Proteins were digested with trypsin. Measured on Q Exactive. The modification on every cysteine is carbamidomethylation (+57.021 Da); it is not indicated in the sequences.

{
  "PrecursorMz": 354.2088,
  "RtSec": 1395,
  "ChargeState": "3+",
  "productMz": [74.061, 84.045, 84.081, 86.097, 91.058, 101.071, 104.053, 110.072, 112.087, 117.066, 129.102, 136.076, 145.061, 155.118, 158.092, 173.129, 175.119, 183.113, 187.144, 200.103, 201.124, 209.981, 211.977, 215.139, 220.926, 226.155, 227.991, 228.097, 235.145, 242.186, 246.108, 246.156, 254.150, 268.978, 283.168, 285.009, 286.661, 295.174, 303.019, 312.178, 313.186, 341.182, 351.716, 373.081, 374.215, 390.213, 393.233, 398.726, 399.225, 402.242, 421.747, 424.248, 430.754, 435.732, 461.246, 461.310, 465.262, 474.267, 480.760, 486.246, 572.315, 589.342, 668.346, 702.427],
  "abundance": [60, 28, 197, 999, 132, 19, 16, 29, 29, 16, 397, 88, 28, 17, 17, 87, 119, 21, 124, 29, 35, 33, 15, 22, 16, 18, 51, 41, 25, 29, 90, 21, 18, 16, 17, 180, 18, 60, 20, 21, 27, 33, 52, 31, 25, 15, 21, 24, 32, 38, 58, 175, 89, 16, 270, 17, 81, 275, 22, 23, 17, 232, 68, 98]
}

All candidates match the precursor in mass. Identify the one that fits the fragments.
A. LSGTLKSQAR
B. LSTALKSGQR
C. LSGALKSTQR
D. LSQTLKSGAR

Option A: LSGTLKSQAR.

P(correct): 99%
Matched peaks: y1 = 175.119; y2 = 246.156; y3 = 374.215; y4 = 461.246; y5 = 589.342; y5(2+) = 295.174; y6 = 702.427; y6(2+) = 351.716; y7(2+) = 402.242; y8(2+) = 430.754; y9(2+) = 474.267; b2 = 201.124; y1-NH3 = 158.092; y5-NH3 = 572.315; y5-NH3(2+) = 286.661; y7-H2O(2+) = 393.233; y8-H2O(2+) = 421.747; y9-H2O(2+) = 465.262; b2-H2O = 183.113; b4-H2O = 341.182; b8-H2O(2+) = 399.225; a2 = 173.129; internal SG-CO = 117.066; internal SG = 145.061; internal TL-CO = 187.144; internal QA = 200.103; internal TL = 215.139; internal SGT-H2O = 228.097; internal LK = 242.186; internal SGT = 246.108; imm. T = 74.061; imm. Q-NH3 = 84.045; imm. K-NH3 = 84.081; imm. L/I = 86.097; imm. Q = 101.071; imm. R-NH3 = 112.087